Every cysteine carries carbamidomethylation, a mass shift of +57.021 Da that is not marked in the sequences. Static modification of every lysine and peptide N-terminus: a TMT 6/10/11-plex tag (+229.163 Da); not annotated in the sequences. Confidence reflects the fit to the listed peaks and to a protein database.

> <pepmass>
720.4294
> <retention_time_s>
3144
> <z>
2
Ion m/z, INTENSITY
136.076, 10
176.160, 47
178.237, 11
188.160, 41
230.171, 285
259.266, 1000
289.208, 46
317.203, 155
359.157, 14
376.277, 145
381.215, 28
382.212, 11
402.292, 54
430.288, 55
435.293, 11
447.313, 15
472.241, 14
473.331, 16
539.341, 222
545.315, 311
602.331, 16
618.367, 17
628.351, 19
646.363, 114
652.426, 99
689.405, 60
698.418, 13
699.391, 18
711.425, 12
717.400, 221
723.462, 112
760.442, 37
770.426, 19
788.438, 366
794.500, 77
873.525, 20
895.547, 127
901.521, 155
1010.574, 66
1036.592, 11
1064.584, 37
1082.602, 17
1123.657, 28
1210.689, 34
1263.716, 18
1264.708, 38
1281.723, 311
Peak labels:
376.277: y_1+ +K
539.341: y_2+ +Y
652.426: y_3+ +I
723.462: y_4+ +A
794.500: y_5+ +A
895.547: y_6+ +T
1010.574: y_7+ +D
1123.657: y_8+ +I
317.203: b_1+ +S
430.288: b_2+ +I
545.315: b_3+ +D
646.363: b_4+ +T
717.400: b_5+ +A
788.438: b_6+ +A
901.521: b_7+ +I
1064.584: b_8+ +Y
628.351: b_4-H2O+
699.391: b_5-H2O+
770.426: b_6-H2O+
289.208: a_1+
402.292: a_2+
618.367: a_4+
689.405: a_5+
760.442: a_6+
873.525: a_7+
1036.592: a_8+
711.425: p-H2O++
359.157: internal-DTAA
136.076: imm Y
230.171: whole tag
ID: SIDTAAIYK
Probability: 99%
Other possibilities: none
Monoisotopic mass: 1438.8437 Da; Error: +0.4 ppm; Bond coverage: 8 of 8; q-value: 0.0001; Species: Bacillus subtilis

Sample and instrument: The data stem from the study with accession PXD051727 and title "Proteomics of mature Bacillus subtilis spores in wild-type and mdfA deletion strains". This sample is of Bacillus subtilis PY79 origin. Proteolysis was carried out with trypsin. The instrument in this experiment was Orbitrap Fusion.